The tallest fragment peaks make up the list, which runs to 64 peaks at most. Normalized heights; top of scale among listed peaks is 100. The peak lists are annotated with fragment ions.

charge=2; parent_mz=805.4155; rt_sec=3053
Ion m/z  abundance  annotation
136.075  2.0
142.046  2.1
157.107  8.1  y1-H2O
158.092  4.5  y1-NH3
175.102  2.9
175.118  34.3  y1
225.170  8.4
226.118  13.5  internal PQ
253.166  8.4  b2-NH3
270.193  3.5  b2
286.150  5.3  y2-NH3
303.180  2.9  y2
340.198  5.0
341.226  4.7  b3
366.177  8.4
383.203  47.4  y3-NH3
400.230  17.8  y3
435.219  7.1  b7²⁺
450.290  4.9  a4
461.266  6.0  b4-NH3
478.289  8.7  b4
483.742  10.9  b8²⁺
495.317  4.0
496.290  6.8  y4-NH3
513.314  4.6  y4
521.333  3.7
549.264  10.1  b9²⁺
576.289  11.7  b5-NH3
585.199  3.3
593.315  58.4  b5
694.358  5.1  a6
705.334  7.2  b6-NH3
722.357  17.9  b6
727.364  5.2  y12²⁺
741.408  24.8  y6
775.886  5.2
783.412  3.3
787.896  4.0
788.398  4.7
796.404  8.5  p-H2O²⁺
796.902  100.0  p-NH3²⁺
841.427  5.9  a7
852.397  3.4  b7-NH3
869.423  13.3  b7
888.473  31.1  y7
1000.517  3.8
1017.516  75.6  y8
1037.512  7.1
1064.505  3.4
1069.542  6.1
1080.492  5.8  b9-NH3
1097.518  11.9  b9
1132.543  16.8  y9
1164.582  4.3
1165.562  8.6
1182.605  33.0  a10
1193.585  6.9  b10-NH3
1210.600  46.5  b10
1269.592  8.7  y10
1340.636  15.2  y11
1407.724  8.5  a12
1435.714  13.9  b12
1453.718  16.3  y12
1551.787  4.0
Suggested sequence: RLAHDEFPMLPQR
Probability correct: 99%
Other possibilities: nothing close
Modifications: none
Formula: C71H112N22O19S
Precursor mass error: -1.9 ppm
Explained intensity: 89%
Backbone bonds with an ion: 12 of 12
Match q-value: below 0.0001
Source protein: Spectrin alpha chain, erythrocytic 1 (SPTA1, P02549)
Residues: 1033-1045
Taxon: Homo sapiens
Measured neutral mass: 1608.816 Da

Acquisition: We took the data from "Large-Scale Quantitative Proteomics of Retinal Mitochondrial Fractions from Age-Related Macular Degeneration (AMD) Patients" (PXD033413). The sample was sourced from Homo sapiens. Conditions of this sample: material: retinal pigment epithelium, organelle-enriched fraction; clinical group: early AMD (Minnesota Grading System stage 2). Digestion enzyme: trypsin. The spectra were recorded on Orbitrap Fusion Lumos.